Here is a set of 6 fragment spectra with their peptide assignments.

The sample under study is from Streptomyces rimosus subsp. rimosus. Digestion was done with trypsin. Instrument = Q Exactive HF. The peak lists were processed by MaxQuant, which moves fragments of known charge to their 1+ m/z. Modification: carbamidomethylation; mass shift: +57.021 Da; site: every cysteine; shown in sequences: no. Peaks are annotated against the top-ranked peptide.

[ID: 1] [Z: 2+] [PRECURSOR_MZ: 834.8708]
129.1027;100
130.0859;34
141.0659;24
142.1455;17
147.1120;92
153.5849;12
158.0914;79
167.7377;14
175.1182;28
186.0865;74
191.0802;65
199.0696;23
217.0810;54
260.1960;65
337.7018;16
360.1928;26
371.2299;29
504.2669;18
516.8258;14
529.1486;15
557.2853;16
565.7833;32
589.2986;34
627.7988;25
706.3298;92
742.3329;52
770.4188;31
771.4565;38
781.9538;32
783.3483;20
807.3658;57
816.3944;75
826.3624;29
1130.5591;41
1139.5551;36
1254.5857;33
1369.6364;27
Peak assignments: 147.11 -> y1 +K | 260.20 -> y2 +L | 504.27 -> y4 +DE | 706.33 -> y6 +SD | 1139.56 -> y10 | 1254.59 -> y11 +D | 627.80 -> y11^2 | 1369.64 -> y12 +D | 742.33 -> y13^2 +N | 186.09 -> b2 +NA | 129.10 -> y1-H2O | 130.09 -> y1-NH3 | 371.23 -> y3-H2O | 816.39 -> y7-H2O | 158.09 -> a2 | 826.36 -> p-NH3^2
Top candidate: NANDDGTFKSDDELK
Certainty: 99%
Alternative assignments: nothing close
Formula: C68H105N19O30
Precursor error: -0.3 ppm
Share of listed intensity explained: 59%

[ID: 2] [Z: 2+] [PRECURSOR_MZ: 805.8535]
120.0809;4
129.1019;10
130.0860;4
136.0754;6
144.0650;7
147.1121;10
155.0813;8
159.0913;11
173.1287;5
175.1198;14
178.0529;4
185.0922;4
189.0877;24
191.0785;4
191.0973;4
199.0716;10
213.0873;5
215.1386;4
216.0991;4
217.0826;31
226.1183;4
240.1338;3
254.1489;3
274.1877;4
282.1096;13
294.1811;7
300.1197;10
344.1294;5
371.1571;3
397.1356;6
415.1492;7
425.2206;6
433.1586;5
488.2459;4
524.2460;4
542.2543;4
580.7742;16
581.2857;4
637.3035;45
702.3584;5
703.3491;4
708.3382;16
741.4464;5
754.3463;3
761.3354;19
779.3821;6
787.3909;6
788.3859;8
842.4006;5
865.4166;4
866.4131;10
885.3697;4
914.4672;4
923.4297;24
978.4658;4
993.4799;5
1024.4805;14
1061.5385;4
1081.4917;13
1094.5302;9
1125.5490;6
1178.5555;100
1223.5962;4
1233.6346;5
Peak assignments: 147.11 -> y1 +K | 294.18 -> y2 +F | 425.22 -> y3 +M | 637.30 -> y5 +PD | 708.34 -> y6 +A | 779.38 -> y7 +A | 866.41 -> y8 +S | 923.43 -> y9 +G | 1024.48 -> y10 +T | 1081.49 -> y11 +G | 1178.56 -> y12 +P | 217.08 -> b2 +DT | 433.16 -> b4 +TD | 129.10 -> y1-H2O | 130.09 -> y1-NH3 | 580.77 -> y12-H2O^2 | 199.07 -> b2-H2O | 300.12 -> b3-H2O | 415.15 -> b4-H2O | 885.37 -> b10-H2O | 189.09 -> a2 | 155.08 -> internal PG | 185.09 -> internal DP-CO | 213.09 -> internal DP | 216.10 -> internal GTG | 240.13 -> internal AAP | 344.13 -> internal PDM | 371.16 -> internal TDPG | 120.08 -> imm F
Top candidate: DTTDPGTGSAAPDMFK
Certainty: 99%
Alternative assignments: nothing close
Formula: C67H103N17O27S
Precursor error: -0.3 ppm
Share of listed intensity explained: 67%

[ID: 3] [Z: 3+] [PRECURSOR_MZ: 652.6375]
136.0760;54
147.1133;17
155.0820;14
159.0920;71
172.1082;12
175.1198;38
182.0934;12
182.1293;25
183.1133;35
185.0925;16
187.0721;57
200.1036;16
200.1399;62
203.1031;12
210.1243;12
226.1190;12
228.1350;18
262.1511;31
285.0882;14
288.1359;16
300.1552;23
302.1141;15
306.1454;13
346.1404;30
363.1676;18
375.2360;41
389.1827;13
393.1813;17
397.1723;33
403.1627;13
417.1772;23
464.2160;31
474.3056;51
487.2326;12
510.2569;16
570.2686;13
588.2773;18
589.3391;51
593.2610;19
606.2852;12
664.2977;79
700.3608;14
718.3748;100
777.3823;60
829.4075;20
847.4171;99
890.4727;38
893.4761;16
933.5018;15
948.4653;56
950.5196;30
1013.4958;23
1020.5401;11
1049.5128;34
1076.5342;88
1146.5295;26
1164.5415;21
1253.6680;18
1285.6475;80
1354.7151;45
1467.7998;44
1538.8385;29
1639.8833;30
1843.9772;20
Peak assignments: 175.12 -> y1 +R | 262.15 -> y2 +S | 375.24 -> y3 +L | 474.31 -> y4 +V | 718.37 -> y6 +ED | 847.42 -> y7 +E | 948.47 -> y8 +T | 1049.51 -> y9 +T | 1164.54 -> y10 +D | 200.10 -> b2 +QA | 363.17 -> b3 +Y | 606.29 -> b6 +AAT | 700.36 -> y6-H2O | 829.41 -> y7-H2O | 1146.53 -> y10-H2O | 182.09 -> b2-H2O | 346.14 -> b3-NH3 | 417.18 -> b4-NH3 | 487.23 -> b5-H2O | 588.28 -> b6-H2O | 172.11 -> a2 | 185.09 -> internal TT-H2O | 203.10 -> internal TT | 288.14 -> internal TW | 302.11 -> internal WD | 306.15 -> internal AYA | 403.16 -> internal TWD | 136.08 -> imm Y | 159.09 -> imm W
Top candidate: QAYAATWDTTEEDVLSR
Certainty: 99%
Alternative assignments: nothing close
Formula: C84H126N22O32
Precursor error: -0.1 ppm
Share of listed intensity explained: 45%

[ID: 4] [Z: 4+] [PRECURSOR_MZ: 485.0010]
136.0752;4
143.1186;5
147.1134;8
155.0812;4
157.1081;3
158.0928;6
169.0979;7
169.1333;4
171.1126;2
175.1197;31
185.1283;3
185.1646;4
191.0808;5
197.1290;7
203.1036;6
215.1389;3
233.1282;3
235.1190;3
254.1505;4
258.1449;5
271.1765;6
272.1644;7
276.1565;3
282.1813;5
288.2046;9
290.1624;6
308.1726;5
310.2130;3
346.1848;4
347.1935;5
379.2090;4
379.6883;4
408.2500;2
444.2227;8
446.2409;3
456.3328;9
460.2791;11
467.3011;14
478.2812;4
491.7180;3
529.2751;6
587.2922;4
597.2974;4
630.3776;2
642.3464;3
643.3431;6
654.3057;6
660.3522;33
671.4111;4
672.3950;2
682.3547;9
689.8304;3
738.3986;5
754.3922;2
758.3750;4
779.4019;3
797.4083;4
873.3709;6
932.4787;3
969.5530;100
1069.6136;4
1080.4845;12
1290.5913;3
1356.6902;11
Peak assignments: 147.11 -> y1 +K | 276.16 -> y2 +E | 347.19 -> y3 +A | 460.28 -> y4 +I | 630.38 -> y6 +AV | 1080.48 -> b11 | 654.31 -> b13^2 +LN | 689.83 -> b14^2 +A | 258.14 -> y2-H2O | 1290.59 -> b13-NH3 | 158.09 -> a2
Top candidate: ANHAGSGDRDVLNAVIAEK
Certainty: 90%
Alternative assignments: nothing close
Formula: C80H133N27O29
Precursor error: -0.7 ppm
Share of listed intensity explained: 14%

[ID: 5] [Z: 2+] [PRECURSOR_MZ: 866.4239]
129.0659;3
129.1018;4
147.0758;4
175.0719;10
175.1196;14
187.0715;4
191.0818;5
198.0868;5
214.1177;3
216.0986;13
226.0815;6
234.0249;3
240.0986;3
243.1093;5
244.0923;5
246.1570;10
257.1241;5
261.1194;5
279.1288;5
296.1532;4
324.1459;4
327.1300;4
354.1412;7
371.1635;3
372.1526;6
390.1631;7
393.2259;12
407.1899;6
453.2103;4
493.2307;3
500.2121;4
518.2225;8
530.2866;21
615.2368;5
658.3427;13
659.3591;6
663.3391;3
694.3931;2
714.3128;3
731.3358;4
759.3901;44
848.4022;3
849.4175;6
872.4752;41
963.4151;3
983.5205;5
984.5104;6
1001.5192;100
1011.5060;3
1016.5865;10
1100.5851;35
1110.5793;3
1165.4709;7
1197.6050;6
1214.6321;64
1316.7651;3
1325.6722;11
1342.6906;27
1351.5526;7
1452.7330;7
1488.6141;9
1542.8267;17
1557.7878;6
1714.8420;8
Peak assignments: 175.12 -> y1 +R | 246.16 -> y2 +A | 393.23 -> y3 +F | 530.29 -> y4 +H | 658.34 -> y5 +Q | 759.39 -> y6 +T | 872.48 -> y7 +L | 1001.52 -> y8 +E | 1100.59 -> y9 +V | 1214.63 -> y10 +N | 1342.69 -> y11 +Q | 1557.79 -> y13 +SQ | 175.07 -> b2 +SS | 390.16 -> b4 +SQ | 518.22 -> b5 +Q | 731.34 -> b7 +NV | 1197.61 -> y10-NH3 | 1325.67 -> y11-NH3 | 663.34 -> y11-NH3^2 | 1452.73 -> y12-H2O | 244.09 -> b3-H2O | 372.15 -> b4-H2O | 500.21 -> b5-H2O | 615.24 -> b6-NH3 | 714.31 -> b7-NH3 | 147.08 -> a2 | 198.09 -> internal SQ-H2O | 214.12 -> internal NV | 216.10 -> internal SQ | 243.11 -> internal QN | 257.12 -> internal QQ
Top candidate: SSSQQNVELTQHFAR
Certainty: 99%
Alternative assignments: nothing close
Formula: C72H114N24O26
Precursor error: -0.2 ppm
Share of listed intensity explained: 74%

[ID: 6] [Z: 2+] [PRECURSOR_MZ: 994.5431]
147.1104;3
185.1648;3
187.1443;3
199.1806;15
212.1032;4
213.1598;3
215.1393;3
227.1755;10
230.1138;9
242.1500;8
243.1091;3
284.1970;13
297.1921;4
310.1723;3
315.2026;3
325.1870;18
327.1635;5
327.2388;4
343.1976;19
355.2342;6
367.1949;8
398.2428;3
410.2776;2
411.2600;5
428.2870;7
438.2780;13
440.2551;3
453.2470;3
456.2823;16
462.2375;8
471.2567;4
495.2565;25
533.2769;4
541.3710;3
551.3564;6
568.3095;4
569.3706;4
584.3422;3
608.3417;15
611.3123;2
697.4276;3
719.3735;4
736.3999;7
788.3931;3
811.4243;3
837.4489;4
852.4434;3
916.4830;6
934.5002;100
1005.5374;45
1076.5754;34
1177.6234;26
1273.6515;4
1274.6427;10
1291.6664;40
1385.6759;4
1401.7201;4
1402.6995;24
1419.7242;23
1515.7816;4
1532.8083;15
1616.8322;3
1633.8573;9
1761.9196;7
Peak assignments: 147.11 -> y1 +K | 367.19 -> y3 +GY | 495.26 -> y5 +GA | 608.34 -> y6 +L | 736.40 -> y7 +Q | 837.45 -> y8 +T | 934.50 -> y9 +P | 1005.54 -> y10 +A | 1076.58 -> y11 +A | 1177.62 -> y12 +T | 1291.67 -> y13 +N | 1419.72 -> y14 +Q | 1532.81 -> y15 +L | 1633.86 -> y16 +T | 1761.92 -> y18 +GA | 227.18 -> b2 +II | 284.20 -> b3 +G | 355.23 -> b4 +A | 456.28 -> b5 +T | 569.37 -> b6 +L | 697.43 -> b7 +Q | 719.37 -> y7-NH3 | 916.48 -> y9-H2O | 1273.65 -> y13-H2O | 1274.64 -> y13-NH3 | 1401.72 -> y14-H2O | 1402.70 -> y14-NH3 | 1515.78 -> y15-NH3 | 1616.83 -> y16-NH3 | 551.36 -> b6-H2O | 199.18 -> a2 | 327.24 -> a4 | 428.29 -> a5 | 541.37 -> a6 | 187.14 -> internal TL-CO | 212.10 -> internal TQ-H2O | 215.14 -> internal TL | 230.11 -> internal TQ | 242.15 -> internal LQ | 243.11 -> internal QN | 325.19 -> internal TLQ-H2O | 343.20 -> internal TLQ | 568.31 -> internal PTQLGA
Top candidate: IIGATLQNTAAPTQLGAGYK
Certainty: 99%
Alternative assignments: nothing close
Formula: C88H146N24O28
Precursor error: -1.1 ppm
Share of listed intensity explained: 87%